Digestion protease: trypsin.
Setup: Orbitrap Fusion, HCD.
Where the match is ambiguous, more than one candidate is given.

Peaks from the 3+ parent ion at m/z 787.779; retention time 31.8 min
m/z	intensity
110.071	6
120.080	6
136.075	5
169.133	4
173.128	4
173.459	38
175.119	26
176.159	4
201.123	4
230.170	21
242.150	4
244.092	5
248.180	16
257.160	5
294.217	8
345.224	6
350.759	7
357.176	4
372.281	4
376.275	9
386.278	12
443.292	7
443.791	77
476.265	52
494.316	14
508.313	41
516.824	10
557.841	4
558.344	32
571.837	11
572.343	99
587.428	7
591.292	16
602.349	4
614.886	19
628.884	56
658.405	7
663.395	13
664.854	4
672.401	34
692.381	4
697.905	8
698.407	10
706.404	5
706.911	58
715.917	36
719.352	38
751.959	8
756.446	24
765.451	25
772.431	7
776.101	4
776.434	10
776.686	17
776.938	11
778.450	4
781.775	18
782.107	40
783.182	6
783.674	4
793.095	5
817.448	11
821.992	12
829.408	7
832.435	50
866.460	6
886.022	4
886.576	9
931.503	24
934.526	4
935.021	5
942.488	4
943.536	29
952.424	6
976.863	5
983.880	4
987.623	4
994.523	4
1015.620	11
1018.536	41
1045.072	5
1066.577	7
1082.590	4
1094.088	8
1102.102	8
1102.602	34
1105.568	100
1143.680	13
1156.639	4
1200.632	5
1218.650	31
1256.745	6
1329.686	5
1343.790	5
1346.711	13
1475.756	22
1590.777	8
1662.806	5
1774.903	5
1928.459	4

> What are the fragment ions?
173.13 internal LS-CO | 175.12 y1+ | 201.12 internal LS | 230.17 intact tag | 242.15 internal QL | 244.09 internal QD | 257.16 y2-NH3+ | 294.22 b1++ | 345.22 y3+ | 350.76 b2++ | 357.18 internal IQD | 386.28 b3++ | 443.79 b4++ | 476.27 y4+ | 508.31 b5++ | 572.34 b6++ | 587.43 b1+ | 591.29 y5+ | 628.88 b7++ | 663.40 b8-H2O++ | 664.85 y12-H2O++ | 672.40 b8++ | 706.91 b9-H2O++ | 715.92 b9++ | 719.35 y6+ | 756.45 b10-H2O++ | 765.45 b10++ | 781.78 prec-H2O+++ | 782.11 prec-NH3+++ | 821.99 b11++ | 832.44 y7+ | 886.02 b12++ | 886.58 b4+ | 931.50 y8+ | 934.53 b13-H2O++ | 935.02 b13-NH3++ | 943.54 b13++ | 987.62 a5+ | 1015.62 b5+ | 1018.54 y9+ | 1105.57 y10+ | 1143.68 b6+ | 1200.63 y11-H2O+ | 1218.65 y11+ | 1329.69 y12-NH3+ | 1343.79 b8+ | 1346.71 y12+ | 1475.76 y13+ | 1590.78 y14+ | 1774.90 y16+

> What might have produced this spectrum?
(tmt)-K(tmt)LADEQLSSVIQDMAVR
Conf.: confident, 99%

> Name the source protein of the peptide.
sn-1-specific diacylglycerol lipase ABHD11 (ABHD11, Q8NFV4), residues 191 to 207.